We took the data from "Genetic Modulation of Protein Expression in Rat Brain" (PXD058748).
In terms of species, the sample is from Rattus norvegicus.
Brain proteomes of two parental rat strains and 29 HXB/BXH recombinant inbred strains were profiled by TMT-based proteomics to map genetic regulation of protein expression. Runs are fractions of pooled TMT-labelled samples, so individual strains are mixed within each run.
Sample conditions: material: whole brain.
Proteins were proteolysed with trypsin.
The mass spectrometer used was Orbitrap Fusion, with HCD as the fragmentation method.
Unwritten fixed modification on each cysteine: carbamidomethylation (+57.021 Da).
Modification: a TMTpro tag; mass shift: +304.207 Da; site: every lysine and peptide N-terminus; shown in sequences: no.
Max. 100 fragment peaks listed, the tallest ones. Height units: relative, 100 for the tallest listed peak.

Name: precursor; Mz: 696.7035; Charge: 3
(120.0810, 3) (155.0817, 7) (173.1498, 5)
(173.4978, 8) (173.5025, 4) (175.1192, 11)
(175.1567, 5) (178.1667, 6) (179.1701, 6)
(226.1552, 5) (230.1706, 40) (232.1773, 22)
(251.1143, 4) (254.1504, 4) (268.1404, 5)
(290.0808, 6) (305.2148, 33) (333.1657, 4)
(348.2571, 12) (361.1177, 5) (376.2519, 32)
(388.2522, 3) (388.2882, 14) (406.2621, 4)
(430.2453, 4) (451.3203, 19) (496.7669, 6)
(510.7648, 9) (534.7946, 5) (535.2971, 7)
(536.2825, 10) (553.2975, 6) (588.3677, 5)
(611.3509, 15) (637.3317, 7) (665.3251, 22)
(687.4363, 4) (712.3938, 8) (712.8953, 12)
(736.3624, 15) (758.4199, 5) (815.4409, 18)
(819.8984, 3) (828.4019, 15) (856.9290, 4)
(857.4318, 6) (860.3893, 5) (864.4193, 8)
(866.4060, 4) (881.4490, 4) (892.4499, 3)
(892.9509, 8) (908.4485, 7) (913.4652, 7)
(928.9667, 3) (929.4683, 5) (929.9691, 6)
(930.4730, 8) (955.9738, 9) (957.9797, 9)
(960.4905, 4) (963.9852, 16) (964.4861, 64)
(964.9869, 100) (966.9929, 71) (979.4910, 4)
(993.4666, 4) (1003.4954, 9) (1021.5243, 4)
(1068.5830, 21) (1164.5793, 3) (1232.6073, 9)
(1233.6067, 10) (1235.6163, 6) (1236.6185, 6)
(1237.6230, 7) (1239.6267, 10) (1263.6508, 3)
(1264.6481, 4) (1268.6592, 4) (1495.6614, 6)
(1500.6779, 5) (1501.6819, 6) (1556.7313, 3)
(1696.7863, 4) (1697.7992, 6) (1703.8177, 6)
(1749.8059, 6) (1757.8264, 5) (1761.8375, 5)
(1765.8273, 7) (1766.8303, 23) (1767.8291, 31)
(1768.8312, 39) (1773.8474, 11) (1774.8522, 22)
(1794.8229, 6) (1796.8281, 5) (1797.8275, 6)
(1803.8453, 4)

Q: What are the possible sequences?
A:
- ACEAQRPGVGFCK | 99%

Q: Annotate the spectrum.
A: [(451.3203, "y1"), (611.3509, "y2"), (758.4199, "y3"), (815.4409, "y4"), (1068.5830, "y7"), (534.7946, "y7^2+"), (712.3938, "y10^2+"), (856.9290, "y12^2+"), (376.2519, "b1"), (536.2825, "b2"), (665.3251, "b3"), (736.3624, "b4"), (864.4193, "b5"), (510.7648, "b6^2+"), (637.3317, "b9^2+"), (1003.4954, "b6-NH3"), (348.2571, "a1"), (120.0810, "Imm-F"), (305.2148, "tag ion"), (712.8953, "y10^2+ M+1"), (857.4318, "y12^2+ M+1")]